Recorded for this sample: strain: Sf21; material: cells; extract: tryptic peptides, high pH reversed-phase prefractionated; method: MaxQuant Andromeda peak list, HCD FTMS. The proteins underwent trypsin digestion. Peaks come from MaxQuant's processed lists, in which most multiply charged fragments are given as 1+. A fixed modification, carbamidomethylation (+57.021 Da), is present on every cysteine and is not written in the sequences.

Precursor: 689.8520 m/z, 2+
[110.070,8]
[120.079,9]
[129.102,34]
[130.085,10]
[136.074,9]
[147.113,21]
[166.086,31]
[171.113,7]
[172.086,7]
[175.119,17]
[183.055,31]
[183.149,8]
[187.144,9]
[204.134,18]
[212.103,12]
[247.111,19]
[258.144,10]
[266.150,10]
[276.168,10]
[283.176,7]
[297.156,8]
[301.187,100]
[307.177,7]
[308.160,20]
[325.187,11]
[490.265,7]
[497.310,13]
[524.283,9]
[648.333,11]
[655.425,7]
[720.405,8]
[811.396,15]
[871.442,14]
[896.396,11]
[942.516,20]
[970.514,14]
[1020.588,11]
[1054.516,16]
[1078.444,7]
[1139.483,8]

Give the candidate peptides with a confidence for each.
NPLGSVYSATNQK
Certainty: confident, 99%

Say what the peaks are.
- 129.102: y1-H2O
- 130.085: y1-NH3
- 136.074: imm Y
- 147.113: y1
- 212.103: b2
- 258.144: y2-NH3
- 307.177: b3-H2O
- 308.160: b3-NH3
- 325.187: b3
- 490.265: y4
- 648.333: y6
- 811.396: y7
- 1054.516: y10

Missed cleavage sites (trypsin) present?
It has none.

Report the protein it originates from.
CDGSH iron-sulfur domain-containing protein 3, mitochondrial (LOC118263111, A0A9R0EFU8, Spodoptera frugiperda), residues 32 to 44.